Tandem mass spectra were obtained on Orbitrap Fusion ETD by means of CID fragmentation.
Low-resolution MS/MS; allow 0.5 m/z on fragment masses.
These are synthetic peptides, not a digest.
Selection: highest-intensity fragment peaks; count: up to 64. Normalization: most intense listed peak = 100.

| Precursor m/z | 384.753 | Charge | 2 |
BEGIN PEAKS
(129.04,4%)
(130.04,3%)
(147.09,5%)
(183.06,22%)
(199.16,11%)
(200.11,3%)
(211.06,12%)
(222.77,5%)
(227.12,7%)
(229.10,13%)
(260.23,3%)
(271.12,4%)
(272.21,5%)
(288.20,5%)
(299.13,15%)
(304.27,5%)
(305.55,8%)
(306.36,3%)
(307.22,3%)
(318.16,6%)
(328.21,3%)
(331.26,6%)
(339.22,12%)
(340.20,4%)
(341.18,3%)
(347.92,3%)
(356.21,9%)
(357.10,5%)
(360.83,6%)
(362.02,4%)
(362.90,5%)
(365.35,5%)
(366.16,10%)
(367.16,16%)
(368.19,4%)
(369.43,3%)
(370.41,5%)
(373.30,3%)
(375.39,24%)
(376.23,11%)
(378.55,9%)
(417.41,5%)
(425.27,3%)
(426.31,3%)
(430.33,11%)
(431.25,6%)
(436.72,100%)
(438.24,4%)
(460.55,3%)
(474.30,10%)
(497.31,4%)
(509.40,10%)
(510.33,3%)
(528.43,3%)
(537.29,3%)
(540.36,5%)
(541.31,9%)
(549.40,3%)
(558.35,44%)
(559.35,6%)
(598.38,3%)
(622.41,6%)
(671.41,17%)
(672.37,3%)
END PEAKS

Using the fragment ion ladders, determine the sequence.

The neutral mass calculated from the precursor m/z 384.753 and charge 2+ is 767.491 Da.

y series, read from the C-terminus, starting from water plus a proton (19.018):
y1 147.09: +128.07 = K/Q
y2 260.23: +113.14 = L/I
y3 331.26: +71.03 = A
y4 430.33: +99.07 = V
y5 558.35: +128.02 = K/Q
y6 671.41: +113.06 = L/I
From the last y ion to the intact peptide (MH+): 97.09 = P

Reading from the N-terminal end, the b series starts at a proton (1.007):
b2 211.06: +210.05 = maybe L/I + P; order not shown
b3 339.22: +128.16 = K/Q
b4 438.24: +99.02 = V
b5 509.40: +71.16 = A
b6 622.41: +113.01 = L/I
How far from the last b ion to MH+ minus water? 128.08 = K/Q

The matched sequence, PLQVAIK, has a theoretical mass of 767.491 Da. The masses do not tell L from I or K from Q, so that choice is not read from the ladders.

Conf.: 0.99
Peak identities: y1 = 147.09, y2 = 260.23, y3 = 331.26, y4 = 430.33, y5 = 558.35, y6 = 671.41, b2 = 211.06, b3 = 339.22, b4 = 438.24, b5 = 509.40, b6 = 622.41, y5-NH3 = 541.31, a2 = 183.06, b5 M+1 = 510.33, y5 M+1 = 559.35, y6 M+1 = 672.37